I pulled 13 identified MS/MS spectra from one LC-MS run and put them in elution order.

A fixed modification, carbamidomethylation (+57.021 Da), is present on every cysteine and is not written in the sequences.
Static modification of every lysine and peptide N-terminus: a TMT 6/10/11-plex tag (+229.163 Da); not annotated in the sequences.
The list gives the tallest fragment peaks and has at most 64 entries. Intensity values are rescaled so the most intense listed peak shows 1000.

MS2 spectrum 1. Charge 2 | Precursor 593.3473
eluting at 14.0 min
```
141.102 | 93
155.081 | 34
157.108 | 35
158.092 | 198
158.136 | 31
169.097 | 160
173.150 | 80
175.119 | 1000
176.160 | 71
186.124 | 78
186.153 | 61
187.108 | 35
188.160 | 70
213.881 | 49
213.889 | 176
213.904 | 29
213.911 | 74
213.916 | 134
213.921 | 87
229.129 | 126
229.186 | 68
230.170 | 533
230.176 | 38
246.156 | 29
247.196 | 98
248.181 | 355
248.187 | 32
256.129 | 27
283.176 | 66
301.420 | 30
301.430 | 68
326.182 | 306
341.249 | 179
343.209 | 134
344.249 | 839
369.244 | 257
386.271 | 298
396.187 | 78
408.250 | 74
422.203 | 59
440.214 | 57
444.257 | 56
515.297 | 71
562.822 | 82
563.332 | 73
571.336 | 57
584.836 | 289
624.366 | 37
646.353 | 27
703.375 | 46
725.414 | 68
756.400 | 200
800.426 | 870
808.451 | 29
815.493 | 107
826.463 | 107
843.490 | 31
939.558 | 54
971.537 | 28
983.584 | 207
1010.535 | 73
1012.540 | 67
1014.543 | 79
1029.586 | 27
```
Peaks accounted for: 175.119 is y1; 246.156 is y2; 343.209 is y3; 444.257 is y4; 646.353 is y6; 703.375 is y7; 800.426 is y8; 386.271 is b1; 843.490 is b6; 157.108 is y1-18; 158.092 is y1-17; 229.129 is y2-17; 326.182 is y3-17; 624.366 is b4-17; 725.414 is b5-17; 826.463 is b6-17; 815.493 is a6; 584.836 is parent-17^2; 141.102 is int PA-28; 155.081 is int PG; 169.097 is int PA; 256.129 is int PGT; 230.170 is whole tag
Rank 1: RPGTTTPAR
ID confidence: confident, 99%
Mods: only the fixed ones; Calculated mass: 1184.6829 Da; Mass error: -2.4 ppm; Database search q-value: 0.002; Neutral mass: 1184.680 Da; Order not shown by the fragments: none

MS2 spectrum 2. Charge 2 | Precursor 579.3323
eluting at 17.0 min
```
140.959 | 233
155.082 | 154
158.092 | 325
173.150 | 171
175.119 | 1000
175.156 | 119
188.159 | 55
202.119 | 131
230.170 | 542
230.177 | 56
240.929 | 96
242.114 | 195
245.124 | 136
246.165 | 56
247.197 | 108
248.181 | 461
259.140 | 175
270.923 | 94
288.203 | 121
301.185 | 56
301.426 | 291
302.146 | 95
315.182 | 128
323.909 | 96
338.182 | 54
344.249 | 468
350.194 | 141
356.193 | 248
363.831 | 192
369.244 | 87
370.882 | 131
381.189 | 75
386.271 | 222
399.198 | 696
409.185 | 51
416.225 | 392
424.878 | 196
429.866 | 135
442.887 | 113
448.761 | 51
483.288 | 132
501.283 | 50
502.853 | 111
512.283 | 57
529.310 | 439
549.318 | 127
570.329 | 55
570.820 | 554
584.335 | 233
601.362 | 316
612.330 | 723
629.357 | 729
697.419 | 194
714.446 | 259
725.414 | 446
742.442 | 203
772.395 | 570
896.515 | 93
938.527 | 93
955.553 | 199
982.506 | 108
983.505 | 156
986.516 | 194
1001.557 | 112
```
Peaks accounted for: 175.119 is y1; 416.225 is y4; 529.310 is y5; 772.395 is y8; 386.271 is b1; 629.357 is b4; 315.182 is b4^2; 742.442 is b5; 896.515 is b7; 448.761 is b7^2; 158.092 is y1-17; 245.124 is y2-17; 302.146 is y3-17; 399.198 is y4-17; 512.283 is y5-17; 483.288 is b3-17; 612.330 is b4-17; 725.414 is b5-17; 601.362 is a4; 714.446 is a5; 570.329 is parent-18^2; 570.820 is parent-17^2; 155.082 is int PG; 242.114 is int PGS; 230.170 is whole tag
Rank 1: RGGELPGSR
ID confidence: confident, 99%
Mods: only the fixed ones; Calculated mass: 1156.6516 Da; Mass error: -1.3 ppm; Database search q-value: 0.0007; Neutral mass: 1156.650 Da; Order not shown by the fragments: G2-E4, P6-G7

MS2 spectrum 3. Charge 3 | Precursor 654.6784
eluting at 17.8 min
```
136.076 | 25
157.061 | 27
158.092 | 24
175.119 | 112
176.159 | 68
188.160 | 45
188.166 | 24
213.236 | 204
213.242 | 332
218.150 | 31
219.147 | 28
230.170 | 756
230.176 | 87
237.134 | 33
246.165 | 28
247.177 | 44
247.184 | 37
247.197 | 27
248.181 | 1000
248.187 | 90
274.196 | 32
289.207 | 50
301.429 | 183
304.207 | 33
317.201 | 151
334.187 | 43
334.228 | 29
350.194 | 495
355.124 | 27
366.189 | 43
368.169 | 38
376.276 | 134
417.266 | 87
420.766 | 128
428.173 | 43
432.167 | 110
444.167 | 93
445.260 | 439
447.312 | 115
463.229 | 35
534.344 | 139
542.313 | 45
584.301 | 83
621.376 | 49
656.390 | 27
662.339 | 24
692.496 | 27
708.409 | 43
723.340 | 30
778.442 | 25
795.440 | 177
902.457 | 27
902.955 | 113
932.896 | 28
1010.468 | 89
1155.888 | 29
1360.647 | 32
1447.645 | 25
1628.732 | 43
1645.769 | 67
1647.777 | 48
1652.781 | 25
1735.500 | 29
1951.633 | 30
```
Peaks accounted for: 376.276 is y1; 447.312 is y2; 534.344 is y3; 621.376 is y4; 708.409 is y5; 795.440 is y6; 662.339 is y10^2; 317.201 is b1; 445.260 is b2; 542.313 is b3; 584.301 is b8^2; 778.442 is b5-17; 289.207 is a1; 417.266 is a2; 723.340 is int PPREQD; 230.170 is whole tag
Rank 1: SQPPREQDSSSSAK
ID confidence: fairly confident, 90%
Mods: only the fixed ones; Calculated mass: 1961.0220 Da; Mass error: -4.4 ppm; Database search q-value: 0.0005; Neutral mass: 1961.013 Da; Order not shown by the fragments: R5-D8

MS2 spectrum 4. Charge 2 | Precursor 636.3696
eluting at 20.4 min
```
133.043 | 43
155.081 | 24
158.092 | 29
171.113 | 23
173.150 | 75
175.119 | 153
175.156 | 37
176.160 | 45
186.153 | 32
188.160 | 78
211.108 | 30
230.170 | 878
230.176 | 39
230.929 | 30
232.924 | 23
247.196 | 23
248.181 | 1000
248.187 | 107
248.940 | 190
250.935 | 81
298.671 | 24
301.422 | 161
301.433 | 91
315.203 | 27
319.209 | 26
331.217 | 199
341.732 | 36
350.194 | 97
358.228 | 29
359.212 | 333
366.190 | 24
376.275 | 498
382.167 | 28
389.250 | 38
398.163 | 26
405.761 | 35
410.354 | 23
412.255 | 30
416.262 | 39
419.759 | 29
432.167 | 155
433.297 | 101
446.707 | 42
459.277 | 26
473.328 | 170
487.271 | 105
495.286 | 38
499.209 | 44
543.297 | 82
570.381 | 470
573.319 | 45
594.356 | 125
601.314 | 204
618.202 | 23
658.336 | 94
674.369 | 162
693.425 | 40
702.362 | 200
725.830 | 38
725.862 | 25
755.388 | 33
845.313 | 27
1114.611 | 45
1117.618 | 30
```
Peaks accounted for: 376.275 is y1; 473.328 is y2; 570.381 is y3; 359.212 is b1; 487.271 is b2; 601.314 is b3; 702.362 is b4; 331.217 is a1; 459.277 is a2; 573.319 is a3; 674.369 is a4; 230.170 is whole tag
Rank 1: EQNTPPK
ID confidence: confident, 98%
Mods: only the fixed ones; Calculated mass: 1270.7287 Da; Mass error: -3.2 ppm; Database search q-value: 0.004; Neutral mass: 1270.725 Da; Order not shown by the fragments: none

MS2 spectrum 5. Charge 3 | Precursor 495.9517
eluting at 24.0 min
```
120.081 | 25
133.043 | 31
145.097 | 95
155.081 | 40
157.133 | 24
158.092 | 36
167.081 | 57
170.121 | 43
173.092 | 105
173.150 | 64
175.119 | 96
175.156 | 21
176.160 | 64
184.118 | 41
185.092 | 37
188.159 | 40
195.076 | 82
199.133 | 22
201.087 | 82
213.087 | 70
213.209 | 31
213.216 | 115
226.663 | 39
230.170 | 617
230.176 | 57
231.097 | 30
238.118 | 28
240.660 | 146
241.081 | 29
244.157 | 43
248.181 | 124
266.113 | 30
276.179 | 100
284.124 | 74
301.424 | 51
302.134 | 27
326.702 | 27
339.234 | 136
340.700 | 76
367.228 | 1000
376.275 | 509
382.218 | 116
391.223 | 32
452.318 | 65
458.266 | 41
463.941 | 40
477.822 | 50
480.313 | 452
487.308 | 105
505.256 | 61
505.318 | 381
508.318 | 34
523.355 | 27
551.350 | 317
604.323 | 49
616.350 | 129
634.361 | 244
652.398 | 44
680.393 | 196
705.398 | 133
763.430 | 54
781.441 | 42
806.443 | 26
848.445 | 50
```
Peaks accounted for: 376.275 is y1; 505.318 is y2; 634.361 is y3; 705.398 is y4; 806.443 is y5; 367.228 is b1; 184.118 is b1^2; 480.313 is b2; 240.660 is b2^2; 551.350 is b3; 276.179 is b3^2; 680.393 is b4; 340.700 is b4^2; 781.441 is b5; 391.223 is b5^2; 487.308 is y2-18; 244.157 is y2-18^2; 616.350 is y3-18; 763.430 is b5-18; 382.218 is b5-18^2; 339.234 is a1; 452.318 is a2; 523.355 is a3; 652.398 is a4; 145.097 is int TA-28; 155.081 is int TA-18; 173.092 is int TA; 201.087 is int AE; 213.087 is int ET-18; 231.097 is int ET; 284.124 is int AET-18; 302.134 is int AET; 230.170 is whole tag
Rank 1: HLAETAEEK
ID confidence: confident, 99%
Mods: only the fixed ones; Calculated mass: 1484.8241 Da; Mass error: +6.2 ppm; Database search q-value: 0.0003; Neutral mass: 1484.833 Da; Order not shown by the fragments: none

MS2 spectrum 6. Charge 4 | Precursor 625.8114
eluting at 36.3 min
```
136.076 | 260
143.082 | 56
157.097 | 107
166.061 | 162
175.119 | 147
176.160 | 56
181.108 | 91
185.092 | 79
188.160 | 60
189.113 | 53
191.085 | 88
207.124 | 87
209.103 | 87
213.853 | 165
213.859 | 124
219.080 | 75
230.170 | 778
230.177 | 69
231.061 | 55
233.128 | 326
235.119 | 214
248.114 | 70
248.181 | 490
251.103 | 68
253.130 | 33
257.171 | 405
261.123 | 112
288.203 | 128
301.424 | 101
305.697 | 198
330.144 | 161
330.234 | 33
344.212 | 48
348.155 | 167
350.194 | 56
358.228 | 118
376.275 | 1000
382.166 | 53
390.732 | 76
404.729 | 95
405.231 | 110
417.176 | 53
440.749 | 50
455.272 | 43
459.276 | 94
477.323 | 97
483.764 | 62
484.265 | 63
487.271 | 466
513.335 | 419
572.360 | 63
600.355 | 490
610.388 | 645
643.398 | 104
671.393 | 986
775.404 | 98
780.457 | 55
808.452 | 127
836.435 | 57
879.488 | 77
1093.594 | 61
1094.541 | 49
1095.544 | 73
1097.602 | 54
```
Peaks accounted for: 376.275 is y1; 513.335 is y2; 257.171 is y2^2; 610.388 is y3; 305.697 is y3^2; 358.228 is b1; 487.271 is b2; 600.355 is b3; 671.393 is b4; 808.452 is b5; 404.729 is b5^2; 879.488 is b6; 483.764 is b7^2; 330.234 is a1; 459.276 is a2; 572.360 is a3; 643.398 is a4; 780.457 is a5; 157.097 is int SP-28; 181.108 is int AH-28; 185.092 is int SP; 191.085 is int SM-28; 207.124 is int PH-28; 209.103 is int AH; 219.080 is int SM; 231.061 is int DD; 233.128 is int PY-28; 235.119 is int PH; 251.103 is int YS; 261.123 is int PY; 330.144 is int SPY-18; 348.155 is int SPY; 136.076 is immonium Y; 230.170 is whole tag; 484.265 is b7^2 13C
Rank 1: QELAHASPYSMDDTDPHK
ID confidence: confident, 99%
Mods: only the fixed ones; Calculated mass: 2499.2106 Da; Mass error: +2.4 ppm; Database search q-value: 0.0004; Neutral mass: 2499.216 Da; Order not shown by the fragments: P8-D15

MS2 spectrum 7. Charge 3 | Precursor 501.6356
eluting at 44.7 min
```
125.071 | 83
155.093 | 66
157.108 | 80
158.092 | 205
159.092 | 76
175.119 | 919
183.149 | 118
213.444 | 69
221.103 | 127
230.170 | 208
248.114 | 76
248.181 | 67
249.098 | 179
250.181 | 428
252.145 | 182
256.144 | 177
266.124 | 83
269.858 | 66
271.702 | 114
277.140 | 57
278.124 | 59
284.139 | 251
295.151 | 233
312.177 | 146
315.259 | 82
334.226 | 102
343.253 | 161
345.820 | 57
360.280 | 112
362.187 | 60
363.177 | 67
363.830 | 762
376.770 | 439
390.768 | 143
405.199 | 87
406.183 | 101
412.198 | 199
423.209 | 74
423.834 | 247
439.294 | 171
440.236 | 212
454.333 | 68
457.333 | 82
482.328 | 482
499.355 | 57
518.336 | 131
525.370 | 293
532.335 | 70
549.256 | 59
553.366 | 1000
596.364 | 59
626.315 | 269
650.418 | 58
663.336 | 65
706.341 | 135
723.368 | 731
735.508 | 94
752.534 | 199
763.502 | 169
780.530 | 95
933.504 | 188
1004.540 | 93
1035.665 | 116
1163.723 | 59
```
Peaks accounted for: 175.119 is y1; 312.177 is y2; 440.236 is y3; 626.315 is y4; 723.368 is y5; 362.187 is y5^2; 933.504 is y7; 1004.540 is y8; 343.253 is b1; 499.355 is b2; 250.181 is b2^2; 334.226 is b4^2; 780.530 is b5; 390.768 is b5^2; 439.294 is b6^2; 532.335 is b7^2; 596.364 is b8^2; 157.108 is y1-18; 158.092 is y1-17; 295.151 is y2-17; 423.209 is y3-17; 706.341 is y5-17; 482.328 is b2-17; 553.366 is b3-17; 650.418 is b4-17; 763.502 is b5-17; 315.259 is a1; 752.534 is a5; 256.144 is int PW-28; 266.124 is int QH; 284.139 is int PW; 412.198 is int PWQ; 549.256 is int PWQH; 159.092 is immonium W; 230.170 is whole tag
Rank 1: LRAPLPWQHR
ID confidence: confident, 99%
Mods: only the fixed ones; Calculated mass: 1501.8833 Da; Mass error: +1.1 ppm; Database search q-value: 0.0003; Neutral mass: 1501.885 Da; Order not shown by the fragments: none

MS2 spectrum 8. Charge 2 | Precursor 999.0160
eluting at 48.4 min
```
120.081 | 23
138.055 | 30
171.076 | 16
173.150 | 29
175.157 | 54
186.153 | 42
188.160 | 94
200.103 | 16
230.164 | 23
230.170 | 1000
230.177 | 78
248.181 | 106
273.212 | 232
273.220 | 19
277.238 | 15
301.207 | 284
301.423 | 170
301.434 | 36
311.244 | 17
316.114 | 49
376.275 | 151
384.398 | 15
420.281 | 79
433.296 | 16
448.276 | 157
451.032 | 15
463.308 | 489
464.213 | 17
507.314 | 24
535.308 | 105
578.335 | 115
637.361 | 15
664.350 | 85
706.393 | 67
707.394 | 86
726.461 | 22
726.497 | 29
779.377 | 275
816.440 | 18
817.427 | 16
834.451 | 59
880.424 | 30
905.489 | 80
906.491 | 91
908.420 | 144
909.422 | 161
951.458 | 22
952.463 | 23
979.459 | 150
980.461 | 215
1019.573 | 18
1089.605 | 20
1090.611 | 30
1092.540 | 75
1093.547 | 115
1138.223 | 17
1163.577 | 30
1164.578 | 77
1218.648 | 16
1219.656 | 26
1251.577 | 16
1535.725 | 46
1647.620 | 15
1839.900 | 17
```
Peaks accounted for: 376.275 is y1; 463.308 is y2; 578.335 is y3; 706.393 is y4; 834.451 is y5; 905.489 is y6; 1089.605 is y8; 1218.648 is y9; 301.207 is b1; 448.276 is b2; 535.308 is b3; 664.350 is b4; 779.377 is b5; 908.420 is b6; 979.459 is b7; 1092.540 is b8; 1163.577 is b9; 816.440 is y5-18; 817.427 is y5-17; 273.212 is a1; 420.281 is a2; 507.314 is a3; 880.424 is a6; 951.458 is a7; 200.103 is int AQ; 316.114 is int DEA; 120.081 is immonium F; 230.170 is whole tag; 906.491 is y6 13C; 909.422 is b6 13C; 952.463 is a7 13C
Rank 1: AFSEDEALAQQDSK
ID confidence: confident, 99%
Mods: only the fixed ones; Calculated mass: 1996.0155 Da; Mass error: +1.0 ppm; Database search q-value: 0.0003; Neutral mass: 1996.017 Da; Order not shown by the fragments: none

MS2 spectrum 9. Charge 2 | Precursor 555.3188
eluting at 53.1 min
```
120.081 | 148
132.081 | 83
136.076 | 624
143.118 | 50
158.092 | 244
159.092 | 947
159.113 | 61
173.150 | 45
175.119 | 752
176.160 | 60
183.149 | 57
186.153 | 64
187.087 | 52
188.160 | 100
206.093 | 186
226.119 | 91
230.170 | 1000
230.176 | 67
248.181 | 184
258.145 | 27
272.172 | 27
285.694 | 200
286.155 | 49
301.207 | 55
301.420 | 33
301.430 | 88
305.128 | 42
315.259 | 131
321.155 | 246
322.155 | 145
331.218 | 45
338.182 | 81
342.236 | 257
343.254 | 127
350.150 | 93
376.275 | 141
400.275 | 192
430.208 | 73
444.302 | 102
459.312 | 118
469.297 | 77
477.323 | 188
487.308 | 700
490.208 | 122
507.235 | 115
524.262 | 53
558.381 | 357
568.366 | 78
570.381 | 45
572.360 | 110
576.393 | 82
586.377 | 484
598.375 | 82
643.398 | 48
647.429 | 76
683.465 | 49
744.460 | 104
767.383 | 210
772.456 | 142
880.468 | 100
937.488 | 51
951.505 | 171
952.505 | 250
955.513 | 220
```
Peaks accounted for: 175.119 is y1; 338.182 is y2; 524.262 is y3; 767.383 is y6; 343.254 is b1; 400.275 is b2; 487.308 is b3; 586.377 is b4; 772.456 is b5; 158.092 is y1-17; 321.155 is y2-17; 507.235 is y3-17; 469.297 is b3-18; 568.366 is b4-18; 315.259 is a1; 459.312 is a3; 558.381 is a4; 744.460 is a5; 286.155 is int VW; 322.155 is int WY-28; 350.150 is int WY; 430.208 is int GSVW; 136.076 is immonium Y; 159.092 is immonium W; 230.170 is whole tag
Rank 1: IGSVWYR
ID confidence: confident, 99%
Mods: only the fixed ones; Calculated mass: 1108.6232 Da; Mass error: -0.2 ppm; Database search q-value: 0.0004; Neutral mass: 1108.623 Da; Order not shown by the fragments: none

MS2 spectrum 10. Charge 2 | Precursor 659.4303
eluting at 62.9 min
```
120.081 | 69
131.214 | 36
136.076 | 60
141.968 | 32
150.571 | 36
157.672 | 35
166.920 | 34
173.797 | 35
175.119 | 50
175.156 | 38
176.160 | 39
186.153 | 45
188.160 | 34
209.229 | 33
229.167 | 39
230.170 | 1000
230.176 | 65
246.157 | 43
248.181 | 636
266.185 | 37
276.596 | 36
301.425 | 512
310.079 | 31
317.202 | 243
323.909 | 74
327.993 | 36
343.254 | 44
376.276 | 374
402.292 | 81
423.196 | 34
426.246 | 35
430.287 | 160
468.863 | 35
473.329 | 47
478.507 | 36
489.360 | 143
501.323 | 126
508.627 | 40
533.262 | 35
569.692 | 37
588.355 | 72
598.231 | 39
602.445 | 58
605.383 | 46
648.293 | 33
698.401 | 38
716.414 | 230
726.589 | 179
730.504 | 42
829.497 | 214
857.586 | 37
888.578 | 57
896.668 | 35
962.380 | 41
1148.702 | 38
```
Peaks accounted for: 376.276 is y1; 489.360 is y2; 602.445 is y3; 730.504 is y4; 888.578 is y6; 317.202 is b1; 430.287 is b2; 501.323 is b3; 588.355 is b4; 716.414 is b5; 829.497 is b6; 698.401 is b5-18; 402.292 is a2; 473.329 is a3; 230.170 is whole tag
Rank 1: SLASQLIK
ID confidence: confident, 99%
Mods: only the fixed ones; Calculated mass: 1316.8433 Da; Mass error: +2.1 ppm; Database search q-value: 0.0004; Neutral mass: 1316.846 Da; Order not shown by the fragments: none

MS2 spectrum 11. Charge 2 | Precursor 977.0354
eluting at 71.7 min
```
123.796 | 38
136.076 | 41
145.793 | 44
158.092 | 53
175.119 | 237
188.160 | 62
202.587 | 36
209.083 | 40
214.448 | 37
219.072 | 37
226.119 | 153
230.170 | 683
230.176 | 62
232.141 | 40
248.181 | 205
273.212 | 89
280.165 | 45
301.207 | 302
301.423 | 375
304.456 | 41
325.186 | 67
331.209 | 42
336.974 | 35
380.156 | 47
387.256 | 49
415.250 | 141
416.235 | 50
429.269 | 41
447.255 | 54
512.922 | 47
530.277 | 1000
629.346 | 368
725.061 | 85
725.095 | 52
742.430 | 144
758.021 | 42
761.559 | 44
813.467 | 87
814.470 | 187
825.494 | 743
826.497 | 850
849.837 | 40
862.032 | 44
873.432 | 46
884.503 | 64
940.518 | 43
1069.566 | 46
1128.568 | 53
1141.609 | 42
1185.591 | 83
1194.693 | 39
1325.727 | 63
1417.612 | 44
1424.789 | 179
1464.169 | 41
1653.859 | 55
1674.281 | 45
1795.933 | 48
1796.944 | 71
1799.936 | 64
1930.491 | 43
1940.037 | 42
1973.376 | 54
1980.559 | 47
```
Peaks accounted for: 175.119 is y1; 232.141 is y2; 331.209 is y3; 825.494 is y8; 940.518 is y9; 1069.566 is y10; 301.207 is b1; 415.250 is b2; 530.277 is b3; 629.346 is b4; 742.430 is b5; 813.467 is b6; 884.503 is b7; 1128.568 is b9; 1185.591 is b10; 158.092 is y1-17; 273.212 is a1; 387.256 is a2; 226.119 is int PQ; 325.186 is int PQV; 230.170 is whole tag
Rank 1: ANDVIAAEDGPQVLVGR
ID confidence: confident, 99%
Mods: only the fixed ones; Calculated mass: 1952.0530 Da; Mass error: +1.7 ppm; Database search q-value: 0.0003; Neutral mass: 1952.056 Da; Order not shown by the fragments: P11-L14

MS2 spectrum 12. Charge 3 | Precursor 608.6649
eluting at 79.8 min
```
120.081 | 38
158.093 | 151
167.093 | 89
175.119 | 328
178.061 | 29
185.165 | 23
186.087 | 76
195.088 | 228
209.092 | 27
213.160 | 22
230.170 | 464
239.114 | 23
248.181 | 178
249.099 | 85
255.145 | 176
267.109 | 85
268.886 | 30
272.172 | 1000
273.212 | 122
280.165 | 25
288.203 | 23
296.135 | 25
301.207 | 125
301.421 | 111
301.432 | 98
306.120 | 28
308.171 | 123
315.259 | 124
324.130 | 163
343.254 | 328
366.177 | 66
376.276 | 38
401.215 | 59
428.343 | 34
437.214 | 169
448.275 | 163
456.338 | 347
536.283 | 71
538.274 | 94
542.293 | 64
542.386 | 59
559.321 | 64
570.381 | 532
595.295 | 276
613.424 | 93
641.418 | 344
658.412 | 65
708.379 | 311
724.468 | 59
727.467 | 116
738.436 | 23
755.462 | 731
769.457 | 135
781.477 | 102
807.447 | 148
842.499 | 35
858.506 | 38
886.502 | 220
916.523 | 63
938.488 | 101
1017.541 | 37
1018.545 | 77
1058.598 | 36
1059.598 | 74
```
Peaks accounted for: 175.119 is y1; 272.172 is y2; 401.215 is y3; 538.274 is y4; 595.295 is y5; 708.379 is y6; 807.447 is y7; 938.488 is y8; 343.254 is b1; 456.338 is b2; 570.381 is b3; 641.418 is b4; 755.462 is b5; 886.502 is b6; 1017.541 is b7; 158.093 is y1-17; 255.145 is y2-17; 738.436 is b5-17; 315.259 is a1; 428.343 is a2; 542.386 is a3; 613.424 is a4; 727.467 is a5; 858.506 is a6; 167.093 is int GH-28; 185.165 is int VL-28; 186.087 is int NA; 195.088 is int GH; 213.160 is int VL; 239.114 is int HE-28; 249.099 is int HE-18; 267.109 is int HE; 306.120 is int GHE-18; 308.171 is int LGH; 324.130 is int GHE; 437.214 is int LGHE; 230.170 is whole tag
Rank 1: LINANMMVLGHEPR
ID confidence: confident, 99%
Mods: only the fixed ones; Calculated mass: 1822.9749 Da; Mass error: -1.1 ppm; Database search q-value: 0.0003; Neutral mass: 1822.973 Da; Order not shown by the fragments: none
Likely interfering peptide: AFPLPSLSR (2+, m/z 608.87): 448.275 is b2; 559.321 is y5; 658.412 is b4; 769.457 is y7; 842.499 is b6; 916.523 is y8

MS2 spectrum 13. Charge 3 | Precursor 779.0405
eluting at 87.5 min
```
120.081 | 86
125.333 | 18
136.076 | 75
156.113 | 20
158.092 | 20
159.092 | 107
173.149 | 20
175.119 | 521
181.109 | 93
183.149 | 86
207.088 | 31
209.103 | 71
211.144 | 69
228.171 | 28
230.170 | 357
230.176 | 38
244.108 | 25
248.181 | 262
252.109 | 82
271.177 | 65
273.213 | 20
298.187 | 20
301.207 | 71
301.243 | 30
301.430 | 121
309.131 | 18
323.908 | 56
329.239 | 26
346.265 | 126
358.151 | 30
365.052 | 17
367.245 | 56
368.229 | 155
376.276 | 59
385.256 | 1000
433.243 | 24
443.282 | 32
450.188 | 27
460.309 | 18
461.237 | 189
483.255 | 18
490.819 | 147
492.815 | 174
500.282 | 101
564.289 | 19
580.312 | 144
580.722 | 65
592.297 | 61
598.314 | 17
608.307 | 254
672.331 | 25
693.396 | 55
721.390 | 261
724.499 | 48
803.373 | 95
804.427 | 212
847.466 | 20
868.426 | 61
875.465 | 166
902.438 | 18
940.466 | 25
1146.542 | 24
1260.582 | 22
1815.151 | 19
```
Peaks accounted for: 175.119 is y1; 385.256 is y3; 500.282 is y4; 672.331 is y6; 803.373 is y7; 902.438 is y8; 301.207 is b1; 461.237 is b2; 608.307 is b3; 721.390 is b4; 868.426 is b5; 158.092 is y1-17; 271.177 is y2-17; 367.245 is y3-18; 368.229 is y3-17; 483.255 is y4-17; 804.427 is b5-64; 875.465 is b6-64; 273.213 is a1; 433.243 is a2; 580.312 is a3; 693.396 is a4; 181.109 is int AH-28; 183.149 is int PL-28; 209.103 is int AH; 211.144 is int PL; 244.108 is int GW; 252.109 is int HN; 309.131 is int HNG; 358.151 is int NGW; 120.081 is immonium F; 159.092 is immonium W; 230.170 is whole tag
Rank 1: ACFLM[Oxidation]AHNGWVMGDDPLR
ID confidence: confident, 99%
Mods: oxidation on M5; Calculated mass: 2334.0911 Da; Mass error: +3.7 ppm; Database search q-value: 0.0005; Neutral mass: 2334.100 Da; Order not shown by the fragments: A6-W10, G13-D14, P16-L17

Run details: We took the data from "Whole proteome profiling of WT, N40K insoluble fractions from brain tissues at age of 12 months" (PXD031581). Material from Mus musculus was analysed. Peptides were produced with trypsin as the protease. The measurements used Q Exactive HF as the mass spectrometer and HCD for fragmentation.